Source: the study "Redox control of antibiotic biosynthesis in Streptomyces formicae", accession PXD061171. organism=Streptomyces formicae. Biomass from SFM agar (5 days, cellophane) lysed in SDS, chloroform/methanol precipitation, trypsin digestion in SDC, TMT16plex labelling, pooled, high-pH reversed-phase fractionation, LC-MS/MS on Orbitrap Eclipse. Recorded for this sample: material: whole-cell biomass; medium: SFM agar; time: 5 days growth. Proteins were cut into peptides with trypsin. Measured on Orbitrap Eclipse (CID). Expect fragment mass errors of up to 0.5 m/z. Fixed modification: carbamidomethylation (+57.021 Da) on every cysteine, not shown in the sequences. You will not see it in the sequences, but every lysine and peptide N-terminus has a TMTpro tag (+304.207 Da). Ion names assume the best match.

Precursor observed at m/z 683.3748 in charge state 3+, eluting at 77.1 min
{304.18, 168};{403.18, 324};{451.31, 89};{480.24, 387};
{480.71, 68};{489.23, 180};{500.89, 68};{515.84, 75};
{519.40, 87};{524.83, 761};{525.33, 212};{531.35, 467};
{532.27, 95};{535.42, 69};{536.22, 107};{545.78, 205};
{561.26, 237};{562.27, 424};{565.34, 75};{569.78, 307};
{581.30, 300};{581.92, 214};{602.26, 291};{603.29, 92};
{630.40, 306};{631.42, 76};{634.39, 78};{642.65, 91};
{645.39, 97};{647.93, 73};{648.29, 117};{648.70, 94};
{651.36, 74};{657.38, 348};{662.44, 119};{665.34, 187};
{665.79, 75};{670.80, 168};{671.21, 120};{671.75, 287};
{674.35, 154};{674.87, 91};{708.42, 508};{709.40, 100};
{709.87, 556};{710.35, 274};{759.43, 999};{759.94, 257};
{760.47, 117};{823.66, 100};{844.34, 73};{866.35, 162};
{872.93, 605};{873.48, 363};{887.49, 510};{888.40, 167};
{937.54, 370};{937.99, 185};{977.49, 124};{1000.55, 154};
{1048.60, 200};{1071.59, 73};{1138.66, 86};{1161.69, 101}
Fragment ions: 304.18 y2 +ER | 403.18 y3 +V | 531.35 y4 +Q | 630.40 y5 +V | 759.43 y6 +E | 887.49 y7 +Q | 1000.55 y8 +L | 500.89 y8²⁺ | 1071.59 y9 +A | 536.22 y9²⁺ | 670.80 y12²⁺ +PTA | 561.26 b3 +QAG | 708.42 b4 +F | 977.49 b7 +PTA | 1048.60 b8 +A | 524.83 b8²⁺ | 1161.69 b9 +L | 581.30 b9²⁺ | 645.39 b10²⁺ +Q | 709.87 b11²⁺ +E | 823.66 b13²⁺ +VQ | 872.93 b14²⁺ +V | 937.54 b15²⁺ +E | 515.84 b8-H2O²⁺ | 532.27 y4 iso1 | 631.42 y5 iso1 | 709.40 b4 iso1 | 888.40 y7 iso1
Peptide call: QAGFPTAALQEVQVER
Confidence in the match: almost certain
Modifications: only the fixed ones | Calculated mass: 2047.1023 Da | Backbone bonds with an ion: 11 of 15 | Protein: Forsythia cell detaching factor protein (KY5_6874c, A0A291QJY9) | Location: 289-304 | Precursor neutral mass: 2047.103 Da | Order taken from the database: Q1-G3, P5-A7